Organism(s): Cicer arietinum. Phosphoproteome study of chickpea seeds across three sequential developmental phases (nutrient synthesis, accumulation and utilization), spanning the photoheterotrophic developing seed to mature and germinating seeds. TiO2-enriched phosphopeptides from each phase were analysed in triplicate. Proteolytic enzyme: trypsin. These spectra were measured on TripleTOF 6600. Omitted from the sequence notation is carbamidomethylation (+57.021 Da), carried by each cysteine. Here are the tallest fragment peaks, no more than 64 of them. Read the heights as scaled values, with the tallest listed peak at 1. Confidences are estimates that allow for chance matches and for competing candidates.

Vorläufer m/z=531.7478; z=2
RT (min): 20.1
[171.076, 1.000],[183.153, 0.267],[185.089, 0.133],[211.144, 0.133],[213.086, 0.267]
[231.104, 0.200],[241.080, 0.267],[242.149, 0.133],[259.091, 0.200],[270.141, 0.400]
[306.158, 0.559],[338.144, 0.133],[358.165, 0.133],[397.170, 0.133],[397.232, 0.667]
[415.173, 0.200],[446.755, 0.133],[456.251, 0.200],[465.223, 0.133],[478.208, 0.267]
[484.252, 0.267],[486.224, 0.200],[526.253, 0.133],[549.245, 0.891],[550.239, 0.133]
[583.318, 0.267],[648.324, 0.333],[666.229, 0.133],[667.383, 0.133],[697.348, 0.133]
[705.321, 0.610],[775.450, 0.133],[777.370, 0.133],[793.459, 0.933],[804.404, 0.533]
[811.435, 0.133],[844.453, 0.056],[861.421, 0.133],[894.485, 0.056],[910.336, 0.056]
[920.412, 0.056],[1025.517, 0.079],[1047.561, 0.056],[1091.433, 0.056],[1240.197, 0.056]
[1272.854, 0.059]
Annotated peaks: [(306.16, "y2 +MR"), (478.21, "y4 +GD"), (549.25, "y5 +A"), (648.32, "y6 +V"), (705.32, "y7 +G"), (804.40, "y8 +V"), (259.09, "b2 +EE"), (358.17, "b3 +V"), (241.08, "b2-H2O"), (397.17, "b4-H2O")]
Top hit: EEVGVAGDMR
Assignment confidence: 0.99
Precursor error: -0.1 ppm; Bond coverage: 6 of 9; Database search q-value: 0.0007; Protein: Histidine--tRNA ligase, cytoplasmic (LOC101510920, A0A1S2Y2D5); Protein's organism: Cicer arietinum; Neutral mass: 1061.481 Da; Residues the ladder does not order: G7-D8, M9-R10